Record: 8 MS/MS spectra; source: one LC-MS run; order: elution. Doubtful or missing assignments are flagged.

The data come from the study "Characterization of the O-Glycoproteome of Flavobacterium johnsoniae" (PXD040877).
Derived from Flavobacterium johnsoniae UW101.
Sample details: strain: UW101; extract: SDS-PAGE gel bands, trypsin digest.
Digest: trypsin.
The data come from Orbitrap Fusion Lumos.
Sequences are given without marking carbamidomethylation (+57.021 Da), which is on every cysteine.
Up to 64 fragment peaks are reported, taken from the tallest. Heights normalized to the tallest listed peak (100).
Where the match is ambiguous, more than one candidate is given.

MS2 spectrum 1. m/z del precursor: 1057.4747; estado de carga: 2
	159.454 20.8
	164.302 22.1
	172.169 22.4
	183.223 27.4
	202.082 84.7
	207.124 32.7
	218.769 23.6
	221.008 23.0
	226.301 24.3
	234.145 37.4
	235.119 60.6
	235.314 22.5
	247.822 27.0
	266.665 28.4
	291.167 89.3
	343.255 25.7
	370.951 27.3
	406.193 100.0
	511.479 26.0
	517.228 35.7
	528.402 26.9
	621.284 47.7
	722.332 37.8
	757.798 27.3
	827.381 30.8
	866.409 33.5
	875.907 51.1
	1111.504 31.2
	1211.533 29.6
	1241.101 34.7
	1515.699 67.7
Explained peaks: y2 +SK at 234.145, y3 +G at 291.167, y4 +N[Deamidated] at 406.193, y6 +SQ at 621.284, y7 +T at 722.332, y15 at 1515.699, b2 +SN at 202.082, y5-17 at 517.228, y17-18^2+ at 866.409, PH-28 internal at 207.124, PH internal at 235.119
Assignment: SNYPHGTVNSATYTSQN[Deamidated]GSK - highly likely

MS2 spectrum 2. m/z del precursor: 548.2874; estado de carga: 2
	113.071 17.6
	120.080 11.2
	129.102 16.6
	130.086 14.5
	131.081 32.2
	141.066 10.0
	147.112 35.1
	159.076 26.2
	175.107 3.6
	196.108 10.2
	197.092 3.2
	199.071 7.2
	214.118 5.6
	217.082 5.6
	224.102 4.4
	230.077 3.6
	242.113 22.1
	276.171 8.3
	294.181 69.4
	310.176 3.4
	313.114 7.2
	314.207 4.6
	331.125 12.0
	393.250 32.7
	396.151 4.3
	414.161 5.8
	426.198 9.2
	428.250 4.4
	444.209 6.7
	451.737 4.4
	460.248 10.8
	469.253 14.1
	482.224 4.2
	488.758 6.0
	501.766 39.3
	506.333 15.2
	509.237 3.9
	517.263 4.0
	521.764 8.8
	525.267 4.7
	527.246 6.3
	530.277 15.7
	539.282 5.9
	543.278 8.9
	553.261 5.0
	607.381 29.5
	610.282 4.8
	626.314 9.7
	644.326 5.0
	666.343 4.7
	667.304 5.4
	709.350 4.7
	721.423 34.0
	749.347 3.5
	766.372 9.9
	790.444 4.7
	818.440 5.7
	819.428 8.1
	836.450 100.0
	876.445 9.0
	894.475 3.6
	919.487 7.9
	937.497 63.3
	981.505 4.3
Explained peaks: y1 +K at 147.112, y2 +F at 294.181, y3 +V at 393.250, y4 +L at 506.333, y5 +T at 607.381, y6 +N at 721.423, y7 +N[Deamidated] at 836.450, y8 +T at 937.497, y8^2+ at 469.253, b2 +GT at 159.076, y1-18 at 129.102, y1-17 at 130.086, y2-18 at 276.171, y7-18 at 818.440, y7-17 at 819.428, y8-18 at 919.487, y8-18^2+ at 460.248, b2-18 at 141.066, b3-18 at 242.113, a2 at 131.081, precursor-18^2+ at 539.282, TN[Deamidated]-18 internal at 199.071, TN[Deamidated] internal at 217.082, N[Deamidated]N internal at 230.077, TN[Deamidated]N-18 internal at 313.114, TLV internal at 314.207, TN[Deamidated]N internal at 331.125, NTLV internal at 428.250, N[Deamidated]NTL internal at 444.209, Imm-F at 120.080
Assignment: GTTN[Deamidated]NTLVFK - almost certain

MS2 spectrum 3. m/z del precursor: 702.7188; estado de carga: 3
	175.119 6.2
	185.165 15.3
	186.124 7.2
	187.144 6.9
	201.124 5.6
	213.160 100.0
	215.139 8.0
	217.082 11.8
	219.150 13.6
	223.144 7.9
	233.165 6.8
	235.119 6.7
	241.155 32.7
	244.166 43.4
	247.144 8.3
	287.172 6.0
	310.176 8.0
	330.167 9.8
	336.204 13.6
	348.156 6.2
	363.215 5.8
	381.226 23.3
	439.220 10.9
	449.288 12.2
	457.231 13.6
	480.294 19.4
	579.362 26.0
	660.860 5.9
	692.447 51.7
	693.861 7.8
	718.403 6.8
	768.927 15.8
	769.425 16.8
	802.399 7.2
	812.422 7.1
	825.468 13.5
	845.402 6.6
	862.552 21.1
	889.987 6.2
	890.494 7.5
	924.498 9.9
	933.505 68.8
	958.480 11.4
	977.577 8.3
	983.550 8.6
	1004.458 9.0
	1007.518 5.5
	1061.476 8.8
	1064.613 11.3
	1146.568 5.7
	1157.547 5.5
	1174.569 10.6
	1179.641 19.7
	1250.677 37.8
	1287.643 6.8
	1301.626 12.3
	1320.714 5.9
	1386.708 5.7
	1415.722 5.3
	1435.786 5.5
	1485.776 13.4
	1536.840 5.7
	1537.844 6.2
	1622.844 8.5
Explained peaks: y2 +PK at 244.166, y3 +H at 381.226, y4 +V at 480.294, y5 +V at 579.362, y6 +I at 692.447, y8 +GI at 862.552, y9 +D at 977.577, y10 +S at 1064.613, y11 +D at 1179.641, y12 +A at 1250.677, y14 +GK at 1435.786, y14^2+ at 718.403, y15 +T at 1536.840, y15^2+ at 768.927, y16^2+ +L at 825.468, y17^2+ +E at 889.987, y18^2+ +S at 933.505, b2 +[Acetyl]-VV at 241.155, b4 +SE at 457.231, b13 at 1301.626, y3-18 at 363.215, y18-18^2+ at 924.498, b2-18 at 223.144, b3-18 at 310.176, b4-18 at 439.220, a2 at 213.160, GK internal at 186.124, LT-28 internal at 187.144, LT internal at 215.139, SE internal at 217.082, HP internal at 235.119, TGK internal at 287.172, SEL internal at 330.167, VVH internal at 336.204, IVVH internal at 449.288, y15^2+ isotope at 769.425, y17^2+ isotope at 890.494, y15 isotope at 1537.844
Assignment: [Acetyl]-VVSELTGKADSDGIIVVHPK - more likely than not

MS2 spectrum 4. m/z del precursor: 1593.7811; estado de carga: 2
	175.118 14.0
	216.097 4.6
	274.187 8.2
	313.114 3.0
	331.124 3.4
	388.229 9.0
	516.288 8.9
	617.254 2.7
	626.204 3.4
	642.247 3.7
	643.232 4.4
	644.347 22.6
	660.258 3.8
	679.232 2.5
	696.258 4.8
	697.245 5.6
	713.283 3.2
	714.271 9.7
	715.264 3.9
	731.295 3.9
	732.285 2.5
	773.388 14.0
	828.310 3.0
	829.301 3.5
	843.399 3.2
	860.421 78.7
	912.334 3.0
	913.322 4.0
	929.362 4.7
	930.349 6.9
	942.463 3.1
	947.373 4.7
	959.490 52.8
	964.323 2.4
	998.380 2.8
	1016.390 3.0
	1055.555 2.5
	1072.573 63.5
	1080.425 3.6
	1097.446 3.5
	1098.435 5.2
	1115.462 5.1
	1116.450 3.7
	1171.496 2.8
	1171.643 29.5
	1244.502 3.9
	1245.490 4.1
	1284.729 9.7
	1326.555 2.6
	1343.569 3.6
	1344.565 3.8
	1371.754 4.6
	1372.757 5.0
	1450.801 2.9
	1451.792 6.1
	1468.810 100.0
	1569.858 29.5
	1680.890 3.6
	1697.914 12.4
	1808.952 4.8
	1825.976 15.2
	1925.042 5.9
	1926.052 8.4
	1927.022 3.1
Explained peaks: y1 +R at 175.118, y2 +V at 274.187, y3 +N at 388.229, y4 +Q at 516.288, y5 +Q at 644.347, y6 +E at 773.388, y7 +S at 860.421, y8 +V at 959.490, y9 +I at 1072.573, y10 +V at 1171.643, y11 +L at 1284.729, y12 +S at 1371.754, y13 +P at 1468.810, y14 +T at 1569.858, y15 +Q at 1697.914, y16 +Q at 1825.976, y17 +V at 1925.042, b3 +DSQ at 331.124, b6 +NNT at 660.258, b7 +A at 731.295, b9 +N[Deamidated]T at 947.373, y7-17 at 843.399, y8-17 at 942.463, y9-17 at 1055.555, y13-18 at 1450.801, y13-17 at 1451.792, y15-17 at 1680.890, y16-17 at 1808.952, b3-18 at 313.114, b6-18 at 642.247, b6-17 at 643.232, b7-18 at 713.283, b7-17 at 714.271, b8-18 at 828.310, b8-17 at 829.301, b9-18 at 929.362, b9-17 at 930.349, b10-18 at 1016.390, b11-18 at 1115.462, b11-17 at 1116.450, b12-18 at 1244.502, b12-17 at 1245.490, b13-18 at 1343.569, b13-17 at 1344.565, SQ internal at 216.097, y12 isotope at 1372.757, y17 isotope at 1926.052
Assignment: DSQNNTAN[Deamidated]TSVEVQQTPSLVIVSEQQNVR - highly likely

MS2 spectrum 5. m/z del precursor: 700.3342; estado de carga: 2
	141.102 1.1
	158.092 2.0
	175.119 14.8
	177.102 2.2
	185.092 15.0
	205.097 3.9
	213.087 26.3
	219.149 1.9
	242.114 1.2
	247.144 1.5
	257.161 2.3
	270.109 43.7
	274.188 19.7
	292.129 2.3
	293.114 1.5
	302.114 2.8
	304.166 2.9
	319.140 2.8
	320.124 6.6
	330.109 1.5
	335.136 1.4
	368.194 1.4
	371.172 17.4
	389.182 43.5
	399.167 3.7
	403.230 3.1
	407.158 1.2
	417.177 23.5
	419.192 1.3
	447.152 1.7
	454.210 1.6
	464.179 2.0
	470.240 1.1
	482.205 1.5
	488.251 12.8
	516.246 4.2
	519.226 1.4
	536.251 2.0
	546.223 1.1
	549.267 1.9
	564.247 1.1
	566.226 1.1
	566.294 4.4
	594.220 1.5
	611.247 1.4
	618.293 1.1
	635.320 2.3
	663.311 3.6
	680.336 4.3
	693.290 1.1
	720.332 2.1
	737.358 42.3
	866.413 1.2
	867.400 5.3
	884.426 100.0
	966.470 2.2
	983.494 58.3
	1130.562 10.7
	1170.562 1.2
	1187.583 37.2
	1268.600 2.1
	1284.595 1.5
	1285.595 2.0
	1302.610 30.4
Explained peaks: y1 +R at 175.119, y2 +V at 274.188, y3 +E at 403.230, y4 +Y at 566.294, y5 +N at 680.336, y6 +G at 737.358, y7 +F at 884.426, y8 +V at 983.494, y9 +F at 1130.562, y10 +G at 1187.583, y11 +D at 1302.610, b2 +PD at 213.087, b3 +G at 270.109, b4 +F at 417.177, b5 +V at 516.246, b6 +F at 663.311, b7 +G at 720.332, y1-17 at 158.092, y2-17 at 257.161, y4-17 at 549.267, y7-18 at 866.413, y7-17 at 867.400, y8-17 at 966.470, y10-17 at 1170.562, y11-18 at 1284.595, y11-17 at 1285.595, b4-18 at 399.167, a2 at 185.092, a3 at 242.114, a4 at 389.182, a5 at 488.251, a6 at 635.320, GF-28 internal at 177.102, GF internal at 205.097, FV-28 internal at 219.149, FV internal at 247.144, YE internal at 293.114, GFV internal at 304.166, FGN internal at 319.140, DGF internal at 320.124, GNY internal at 335.136, NYE internal at 407.158, DGFV internal at 419.192, GNYE internal at 464.179, FGNY internal at 482.205
Assignment: PDGFVFGNYEVR - almost certain

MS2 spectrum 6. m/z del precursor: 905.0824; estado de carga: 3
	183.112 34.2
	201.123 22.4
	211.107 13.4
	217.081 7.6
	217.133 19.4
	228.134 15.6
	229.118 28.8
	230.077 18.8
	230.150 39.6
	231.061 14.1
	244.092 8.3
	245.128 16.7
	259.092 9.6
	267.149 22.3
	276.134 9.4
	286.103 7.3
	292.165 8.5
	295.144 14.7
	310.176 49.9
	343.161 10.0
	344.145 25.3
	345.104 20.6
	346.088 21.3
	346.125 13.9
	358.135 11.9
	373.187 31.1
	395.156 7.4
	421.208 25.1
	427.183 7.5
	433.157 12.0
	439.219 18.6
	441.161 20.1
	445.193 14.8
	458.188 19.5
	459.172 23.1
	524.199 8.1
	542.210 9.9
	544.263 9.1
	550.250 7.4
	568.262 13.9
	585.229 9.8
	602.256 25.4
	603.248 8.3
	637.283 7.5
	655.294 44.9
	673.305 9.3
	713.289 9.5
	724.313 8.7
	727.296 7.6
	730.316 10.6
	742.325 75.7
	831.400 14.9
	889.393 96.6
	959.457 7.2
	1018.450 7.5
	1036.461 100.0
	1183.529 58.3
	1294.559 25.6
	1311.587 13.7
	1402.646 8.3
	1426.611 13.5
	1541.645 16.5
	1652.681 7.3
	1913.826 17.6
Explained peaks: y2 +YK at 310.176, y3 +E at 439.219, y4 +E at 568.262, y5 +S at 655.294, y6 +S at 742.325, y7 +F at 889.393, y8 +F at 1036.461, y9 +F at 1183.529, y10 +Q at 1311.587, y11 +D at 1426.611, y12 +N[Deamidated] at 1541.645, y15 +PFQ at 1913.826, b2 +LN at 228.134, b3 +D at 343.161, b4 +D at 458.188, b12 at 1402.646, y2-18 at 292.165, y3-18 at 421.208, y4-18 at 550.250, y5-18 at 637.283, y6-18 at 724.313, y8-18 at 1018.450, y10-17 at 1294.559, y13-17 at 1652.681, b2-17 at 211.107, b4-17 at 441.161, DL-28 internal at 201.123, SE internal at 217.081, PF-28 internal at 217.133, DL internal at 229.118, ND internal at 230.077, TK internal at 230.150, DD internal at 231.061, QN[Deamidated] internal at 244.092, PF internal at 245.128, EE internal at 259.092, FF-28 internal at 267.149, FQ internal at 276.134, FF internal at 295.144, DDL internal at 344.145, NDD internal at 345.104, SEE internal at 346.125, PFQ internal at 373.187, SSEE internal at 433.157, DDLT internal at 445.193
Assignment: LNDDLTKPFQN[Deamidated]DQFFFSSEEYK - highly likely

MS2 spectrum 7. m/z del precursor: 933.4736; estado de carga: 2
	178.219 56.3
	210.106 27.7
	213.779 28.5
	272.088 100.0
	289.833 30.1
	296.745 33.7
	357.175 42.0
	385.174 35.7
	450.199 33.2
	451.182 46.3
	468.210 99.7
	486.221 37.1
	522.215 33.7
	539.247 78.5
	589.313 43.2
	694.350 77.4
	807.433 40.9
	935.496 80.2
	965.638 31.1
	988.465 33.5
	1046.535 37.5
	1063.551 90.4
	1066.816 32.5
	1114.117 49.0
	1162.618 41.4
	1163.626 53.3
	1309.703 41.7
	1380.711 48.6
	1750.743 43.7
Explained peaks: y6 at 694.350, y7 +I at 807.433, y9 +GA at 935.496, y10 +Q at 1063.551, y11 +V at 1162.618, y12 +F at 1309.703, y13 +A at 1380.711, b2 +[Acetyl]-DN at 272.088, b3 +L at 385.174, b4 +T at 486.221, b9 at 988.465, y10-17 at 1046.535, b4-18 at 468.210, b5-18 at 539.247, a3 at 357.175, y11 isotope at 1163.626
Assignment: [Acetyl]-DNLTAFVQGAISQQGFK - highly likely

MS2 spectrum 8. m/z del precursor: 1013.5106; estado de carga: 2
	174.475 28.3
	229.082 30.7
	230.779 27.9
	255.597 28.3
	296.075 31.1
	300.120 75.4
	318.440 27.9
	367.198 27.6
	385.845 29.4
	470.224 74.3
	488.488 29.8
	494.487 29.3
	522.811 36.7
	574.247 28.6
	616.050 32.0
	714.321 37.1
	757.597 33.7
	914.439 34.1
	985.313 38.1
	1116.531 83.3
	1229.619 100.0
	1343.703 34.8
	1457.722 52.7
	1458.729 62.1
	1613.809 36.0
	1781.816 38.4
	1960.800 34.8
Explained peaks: y6 at 714.321, y8 +SL at 914.439, y10 +TT at 1116.531, y11 +I at 1229.619, y13 +DI at 1457.722, y15 +GV at 1613.809, b2 +[Acetyl]-AD at 229.082, b3 +A at 300.120, b5 +LG at 470.224, y13 isotope at 1458.729
Assignment: [Acetyl]-ADALGVDIITTSLGYFGDR - highly likely